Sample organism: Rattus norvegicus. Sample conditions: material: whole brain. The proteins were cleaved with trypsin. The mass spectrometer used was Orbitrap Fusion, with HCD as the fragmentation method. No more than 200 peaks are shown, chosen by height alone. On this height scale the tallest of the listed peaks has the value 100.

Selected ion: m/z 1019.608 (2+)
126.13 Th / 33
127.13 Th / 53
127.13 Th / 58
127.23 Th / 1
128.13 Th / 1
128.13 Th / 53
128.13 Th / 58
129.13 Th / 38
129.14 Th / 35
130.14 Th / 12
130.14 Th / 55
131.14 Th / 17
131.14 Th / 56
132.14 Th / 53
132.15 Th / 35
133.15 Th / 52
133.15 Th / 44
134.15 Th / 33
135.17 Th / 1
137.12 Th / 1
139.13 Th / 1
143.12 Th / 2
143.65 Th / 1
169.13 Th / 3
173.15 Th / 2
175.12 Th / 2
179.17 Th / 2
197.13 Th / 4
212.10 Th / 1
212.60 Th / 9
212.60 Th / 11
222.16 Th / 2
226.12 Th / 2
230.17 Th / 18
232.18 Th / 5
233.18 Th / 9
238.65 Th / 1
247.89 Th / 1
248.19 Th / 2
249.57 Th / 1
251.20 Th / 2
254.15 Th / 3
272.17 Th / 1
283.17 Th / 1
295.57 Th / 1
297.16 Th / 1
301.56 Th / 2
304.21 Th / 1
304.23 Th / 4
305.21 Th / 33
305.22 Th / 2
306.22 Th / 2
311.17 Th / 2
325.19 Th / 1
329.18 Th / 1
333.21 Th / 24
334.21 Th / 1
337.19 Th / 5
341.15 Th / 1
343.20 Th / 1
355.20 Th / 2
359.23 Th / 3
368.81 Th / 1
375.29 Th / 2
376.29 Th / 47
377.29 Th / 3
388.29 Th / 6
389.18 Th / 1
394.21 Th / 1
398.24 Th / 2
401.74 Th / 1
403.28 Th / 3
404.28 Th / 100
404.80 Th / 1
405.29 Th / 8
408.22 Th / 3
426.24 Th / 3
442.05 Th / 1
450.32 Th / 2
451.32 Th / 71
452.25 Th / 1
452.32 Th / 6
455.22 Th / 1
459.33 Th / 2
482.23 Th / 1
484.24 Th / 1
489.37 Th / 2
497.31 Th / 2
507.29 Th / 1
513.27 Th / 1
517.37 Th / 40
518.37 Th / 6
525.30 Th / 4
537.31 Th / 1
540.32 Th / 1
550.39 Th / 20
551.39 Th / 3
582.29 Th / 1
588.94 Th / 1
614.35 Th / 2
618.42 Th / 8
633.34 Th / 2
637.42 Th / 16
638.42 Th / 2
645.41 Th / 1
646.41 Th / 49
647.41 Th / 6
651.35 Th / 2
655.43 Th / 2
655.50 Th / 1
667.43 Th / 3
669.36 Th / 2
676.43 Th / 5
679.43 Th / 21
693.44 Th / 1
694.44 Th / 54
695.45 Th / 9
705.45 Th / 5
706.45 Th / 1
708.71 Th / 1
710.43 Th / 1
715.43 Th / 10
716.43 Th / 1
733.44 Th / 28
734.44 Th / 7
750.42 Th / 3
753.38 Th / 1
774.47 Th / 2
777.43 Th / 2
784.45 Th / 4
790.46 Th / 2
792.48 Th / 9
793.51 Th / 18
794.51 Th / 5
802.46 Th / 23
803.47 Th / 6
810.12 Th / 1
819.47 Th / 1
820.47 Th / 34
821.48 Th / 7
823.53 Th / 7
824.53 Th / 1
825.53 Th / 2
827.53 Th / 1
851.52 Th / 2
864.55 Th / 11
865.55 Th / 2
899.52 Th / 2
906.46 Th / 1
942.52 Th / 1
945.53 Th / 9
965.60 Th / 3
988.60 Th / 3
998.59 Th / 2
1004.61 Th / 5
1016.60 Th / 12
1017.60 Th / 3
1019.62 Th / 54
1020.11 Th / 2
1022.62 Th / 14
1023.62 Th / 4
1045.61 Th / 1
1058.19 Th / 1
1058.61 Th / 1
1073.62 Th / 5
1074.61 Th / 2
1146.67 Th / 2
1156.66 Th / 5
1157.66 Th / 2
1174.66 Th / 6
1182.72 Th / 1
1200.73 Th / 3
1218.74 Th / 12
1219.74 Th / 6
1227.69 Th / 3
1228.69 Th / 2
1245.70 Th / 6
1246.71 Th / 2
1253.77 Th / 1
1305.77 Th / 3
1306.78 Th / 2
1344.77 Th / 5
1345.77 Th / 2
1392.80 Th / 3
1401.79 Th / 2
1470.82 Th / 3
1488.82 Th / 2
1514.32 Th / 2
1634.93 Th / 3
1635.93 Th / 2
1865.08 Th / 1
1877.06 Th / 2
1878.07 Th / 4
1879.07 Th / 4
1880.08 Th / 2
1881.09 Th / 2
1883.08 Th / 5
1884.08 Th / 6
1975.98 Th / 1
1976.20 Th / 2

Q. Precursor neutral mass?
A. Result 2037.201 Da; calc: (m/z − 1.00728) × 2.

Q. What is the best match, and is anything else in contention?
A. [TMTpro]-VLESSPVGTAVGSVK[TMTpro]
Confidence in the match: confident

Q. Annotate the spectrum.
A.
* 451.32 = y1
* 550.39 = y2
* 637.42 = y3
* 694.44 = y4
* 793.51 = y5
* 864.55 = y6
* 965.60 = y7
* 1022.62 = y8
* 1218.74 = y10
* 1305.77 = y11
* 1392.80 = y12
* 1634.93 = y14
* 404.28 = b1
* 517.37 = b2
* 646.41 = b3
* 733.44 = b4
* 820.47 = b5
* 1016.60 = b7
* 1073.62 = b8
* 1174.66 = b9
* 1245.70 = b10
* 1344.77 = b11
* 1401.79 = b12
* 1488.82 = b13
* 676.43 = y4-H2O
* 1004.61 = y8-H2O
* 1200.73 = y10-H2O
* 715.43 = b4-H2O
* 802.46 = b5-H2O
* 899.52 = b6-H2O
* 998.59 = b7-H2O
* 1156.66 = b9-H2O
* 1227.69 = b10-H2O
* 1470.82 = b13-H2O
* 376.29 = a1
* 489.37 = a2
* 618.42 = a3
* 705.45 = a4
* 792.48 = a5
* 988.60 = a7
* 1146.67 = a9
* 169.13 = internal-PV-CO
* 197.13 = internal-PV
* 254.15 = internal-PVG
* 329.18 = internal-VGTA
* 343.20 = internal-VGSV
* 355.20 = internal-PVGT
* 426.24 = internal-PVGTA
* 525.30 = internal-PVGTAV
* 305.21 = intact tag
* 126.13 = reporter ion
* 127.13 = reporter ion
* 127.13 = reporter ion
* 128.13 = reporter ion
* 128.13 = reporter ion
* 128.13 = reporter ion
* 129.13 = reporter ion
* 129.14 = reporter ion
* 130.14 = reporter ion
* 130.14 = reporter ion
* 131.14 = reporter ion
* 131.14 = reporter ion
* 132.14 = reporter ion
* 132.15 = reporter ion
* 133.15 = reporter ion
* 133.15 = reporter ion
* 134.15 = reporter ion
* 306.22 = intact tag isotope
* 377.29 = a1 isotope
* 405.29 = b1 isotope
* 452.32 = y1 isotope
* 518.37 = b2 isotope
* 551.39 = y2 isotope
* 638.42 = y3 isotope
* 647.41 = b3 isotope
* 695.45 = y4 isotope
* 706.45 = a4 isotope
* 716.43 = b4-H2O isotope
* 734.44 = b4 isotope
* 794.51 = y5 isotope
* 803.47 = b5-H2O isotope
* 821.48 = b5 isotope
* 865.55 = y6 isotope
* 1017.60 = b7 isotope
* 1023.62 = y8 isotope
* 1074.61 = b8 isotope
* 1157.66 = b9-H2O isotope
* 1219.74 = y10 isotope
* 1228.69 = b10-H2O isotope
* 1246.71 = b10 isotope
* 1306.78 = y11 isotope
* 1345.77 = b11 isotope
* 1635.93 = y14 isotope

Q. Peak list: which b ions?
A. b1, b2, b3, b4, b5, b7, b8, b9, b10, b11, b12 and b13.

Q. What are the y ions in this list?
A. y1, y2, y3, y4, y5, y6, y7, y8, y10, y11, y12 and y14.

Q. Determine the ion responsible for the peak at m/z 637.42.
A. The ion y3 accounts for m/z 637.42: the last 3 residues (SVK), charge 1+.